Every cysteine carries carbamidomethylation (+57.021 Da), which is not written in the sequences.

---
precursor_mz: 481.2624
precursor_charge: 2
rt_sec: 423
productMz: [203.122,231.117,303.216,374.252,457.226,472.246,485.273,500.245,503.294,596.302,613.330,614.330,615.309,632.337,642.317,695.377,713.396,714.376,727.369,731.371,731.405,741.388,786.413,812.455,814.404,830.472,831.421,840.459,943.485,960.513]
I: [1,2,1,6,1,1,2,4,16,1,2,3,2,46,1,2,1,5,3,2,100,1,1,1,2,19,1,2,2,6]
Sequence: MVVEEAKR
Assignment confidence: 99%
Competing matches: nothing close
Monoisotopic mass: 960.5063 Da
Error: +4.2 ppm
Share of listed intensity explained: 86%
Bonds covered: 6 of 7
Measured neutral mass: 960.510 Da
Residues whose order the peaks leave open: K7-R8
Interpreted peaks: y2 +KR (303.216), y3 +A (374.252), y4 +E (503.294), y5 +E (632.337), y6 +V (731.405), y7 +V (830.472), b2 +MV (231.117), y5-H2O (614.330), y5-NH3 (615.309), y6-H2O (713.396), y6-NH3 (714.376), y7-H2O (812.455), a2 (203.122)
Apparently also in the isolation window: RLDDLNSK (2+), giving b4 (500.245), b5 (613.330), b6 (727.369), b7 (814.404)

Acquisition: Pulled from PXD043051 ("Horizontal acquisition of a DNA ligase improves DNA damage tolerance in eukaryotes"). Origin (species): Adineta vaga. Experimental condition: material: whole animal soluble protein extract. Peptides were generated by digestion with trypsin. Mass spectrometer: timsTOF Pro.